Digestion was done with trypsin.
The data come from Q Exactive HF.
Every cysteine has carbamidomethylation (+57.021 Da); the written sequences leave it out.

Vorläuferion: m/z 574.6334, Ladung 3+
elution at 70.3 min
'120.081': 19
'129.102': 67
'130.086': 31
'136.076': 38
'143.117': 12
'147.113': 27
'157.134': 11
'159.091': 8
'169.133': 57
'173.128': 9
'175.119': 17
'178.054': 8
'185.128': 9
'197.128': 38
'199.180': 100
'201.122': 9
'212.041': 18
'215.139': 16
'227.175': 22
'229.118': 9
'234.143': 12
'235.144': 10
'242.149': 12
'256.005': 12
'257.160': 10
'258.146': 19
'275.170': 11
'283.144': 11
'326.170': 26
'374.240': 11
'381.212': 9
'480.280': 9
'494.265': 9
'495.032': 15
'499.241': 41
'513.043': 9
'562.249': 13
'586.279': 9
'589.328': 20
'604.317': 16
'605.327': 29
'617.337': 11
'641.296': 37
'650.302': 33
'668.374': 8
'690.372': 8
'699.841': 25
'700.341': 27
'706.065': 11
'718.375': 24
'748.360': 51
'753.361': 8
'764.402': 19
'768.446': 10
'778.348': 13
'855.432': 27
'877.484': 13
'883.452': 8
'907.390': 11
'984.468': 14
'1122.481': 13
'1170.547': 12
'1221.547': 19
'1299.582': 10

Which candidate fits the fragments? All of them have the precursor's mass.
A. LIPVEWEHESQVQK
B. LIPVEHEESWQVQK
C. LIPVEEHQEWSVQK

Candidate A, LIPVEWEHESQVQK.

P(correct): 0.99
Identified fragments:
- 129.102: y(1)-H2O
- 130.086: y(1)-NH3
- 147.113: y(1)
- 159.091: imm(W)
- 199.180: a(2)
- 227.175: b(2)
- 257.160: y(2)-H2O
- 258.146: y(2)-NH3
- 275.170: y(2)
- 326.170: internal-PVE
- 374.240: y(3)
- 499.241: y(12)³⁺
- 589.328: y(5)
- 641.296: y(10)-H2O²⁺
- 650.302: y(10)²⁺
- 699.841: y(11)²⁺
- 700.341: y(11)²⁺ iso1
- 718.375: y(6)
- 748.360: y(12)²⁺
- 778.348: internal-PVEWEH
- 855.432: y(7)
- 984.468: y(8)
- 1170.547: y(9)
- 1299.582: y(10)